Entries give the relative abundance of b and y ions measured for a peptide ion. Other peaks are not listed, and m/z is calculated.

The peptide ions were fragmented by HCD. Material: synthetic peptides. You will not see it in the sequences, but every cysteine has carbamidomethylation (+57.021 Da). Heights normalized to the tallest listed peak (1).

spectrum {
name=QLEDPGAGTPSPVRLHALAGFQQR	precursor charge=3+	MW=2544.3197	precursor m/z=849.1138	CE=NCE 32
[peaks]
1152.60 (0.080) <y22^2+>
1140.63 (0.020) <y10>
1088.07 (0.090) <y21^2+>
1030.56 (1.000) <y20^2+>
1027.54 (0.040) <y9>
982.03 (0.150) <y19^2+>
953.52 (0.070) <y18^2+>
918.01 (0.240) <y17^2+>
890.48 (0.040) <y8>
889.49 (0.040) <y16^2+>
869.40 (0.020) <b9>
838.97 (0.340) <y15^2+>
819.45 (0.040) <y7>
746.93 (0.030) <y13^2+>
706.36 (0.030) <y6>
635.33 (0.030) <y5>
514.28 (0.020) <y9^2+>
486.22 (0.020) <b4>
371.19 (0.040) <b3>
242.15 (0.050) <b2>
175.12 (0.050) <y1>
}

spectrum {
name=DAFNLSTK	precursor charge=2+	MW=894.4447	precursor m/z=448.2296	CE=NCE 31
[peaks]
780.43 (0.034) <y7>
709.39 (1.000) <y6>
562.32 (0.845) <y5>
448.28 (0.466) <y4>
355.20 (0.052) <y6^2+>
335.19 (0.655) <y3>
334.14 (0.034) <b3>
248.16 (0.328) <y2>
187.07 (0.483) <b2>
147.11 (0.190) <y1>
}

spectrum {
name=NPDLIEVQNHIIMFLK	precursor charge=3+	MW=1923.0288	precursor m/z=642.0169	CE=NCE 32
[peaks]
1371.75 (0.101) <y11>
1242.70 (0.051) <y10>
1143.63 (0.141) <y9>
1015.58 (0.162) <y8>
905.50 (0.040) <y15^2+>
901.53 (0.182) <y7>
856.97 (0.273) <y14^2+>
799.46 (0.354) <y13^2+>
764.47 (0.242) <y6>
742.92 (0.667) <y12^2+>
693.87 (0.040) <b12^2+>
686.38 (1.000) <y11^2+>
682.34 (0.051) <b6>
651.39 (0.252) <y5>
621.85 (0.485) <y10^2+>
572.32 (0.091) <y9^2+>
553.30 (0.040) <b5>
538.31 (0.212) <y4>
508.29 (0.091) <y8^2+>
451.27 (0.091) <y7^2+>
440.21 (0.172) <b4>
407.27 (0.162) <y3>
327.13 (0.131) <b3>
260.20 (0.354) <y2>
212.10 (0.414) <b2>
147.11 (0.525) <y1>
}